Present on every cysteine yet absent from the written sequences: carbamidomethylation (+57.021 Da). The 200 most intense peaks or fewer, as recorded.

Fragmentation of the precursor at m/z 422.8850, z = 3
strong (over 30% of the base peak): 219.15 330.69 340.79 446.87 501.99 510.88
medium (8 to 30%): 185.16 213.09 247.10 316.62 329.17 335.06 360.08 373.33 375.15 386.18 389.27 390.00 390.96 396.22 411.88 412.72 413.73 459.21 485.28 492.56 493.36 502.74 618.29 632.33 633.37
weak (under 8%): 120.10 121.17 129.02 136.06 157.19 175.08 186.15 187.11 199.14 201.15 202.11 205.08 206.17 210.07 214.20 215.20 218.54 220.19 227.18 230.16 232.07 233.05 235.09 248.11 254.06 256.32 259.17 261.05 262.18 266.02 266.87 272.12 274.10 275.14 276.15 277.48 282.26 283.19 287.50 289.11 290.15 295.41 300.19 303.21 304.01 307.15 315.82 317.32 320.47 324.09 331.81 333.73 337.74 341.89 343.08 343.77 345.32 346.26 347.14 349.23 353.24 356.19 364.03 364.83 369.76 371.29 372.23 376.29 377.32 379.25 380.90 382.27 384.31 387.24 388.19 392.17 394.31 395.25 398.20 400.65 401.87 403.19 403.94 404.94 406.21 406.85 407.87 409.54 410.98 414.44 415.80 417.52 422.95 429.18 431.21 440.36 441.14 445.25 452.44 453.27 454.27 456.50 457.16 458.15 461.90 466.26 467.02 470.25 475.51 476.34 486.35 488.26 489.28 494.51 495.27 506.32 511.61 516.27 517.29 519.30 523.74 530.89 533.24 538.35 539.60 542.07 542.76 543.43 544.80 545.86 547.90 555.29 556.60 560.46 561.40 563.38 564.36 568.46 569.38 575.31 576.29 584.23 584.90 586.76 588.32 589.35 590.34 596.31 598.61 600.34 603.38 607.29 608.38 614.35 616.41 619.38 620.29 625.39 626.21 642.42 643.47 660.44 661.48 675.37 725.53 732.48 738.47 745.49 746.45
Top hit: VFQTMPPGHPR - 0.99
Modified residues: none | Calculated monoisotopic mass: 1265.6339 Da | Backbone bonds with an ion: 7 of 10 | Source protein: Small ribosomal subunit protein mS29 (Tb06.3A7.780, Q585C2) | Neutral mass: 1265.633 Da | Stretches of unproven order: P7-H9, P10-R11
Assignments: [(120.10, "imm F"), (219.15, "a2"), (247.10, "b2"), (272.12, "y2"), (330.69, "y6^2"), (340.79, "y9^3"), (375.15, "b3"), (376.29, "b3 iso1"), (390.00, "y10^3"), (396.22, "y7^2"), (446.87, "y8^2"), (459.21, "b4-NH3"), (501.99, "y9-H2O^2"), (510.88, "y9^2"), (563.38, "y5"), (564.36, "y5 iso1"), (607.29, "b5"), (608.38, "b5 iso1"), (660.44, "y6"), (661.48, "y6 iso1")]

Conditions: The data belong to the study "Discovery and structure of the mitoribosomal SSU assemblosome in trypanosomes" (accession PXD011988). This one is from Trypanosoma brucei brucei TREU927. Sample conditions: strain: TREU927; material: affinity-purified mitoribosomal small subunit assembly intermediate. Proteins were proteolysed with trypsin. Instrument for these spectra: LTQ Orbitrap Elite. Expect fragment mass errors of up to 0.5 m/z.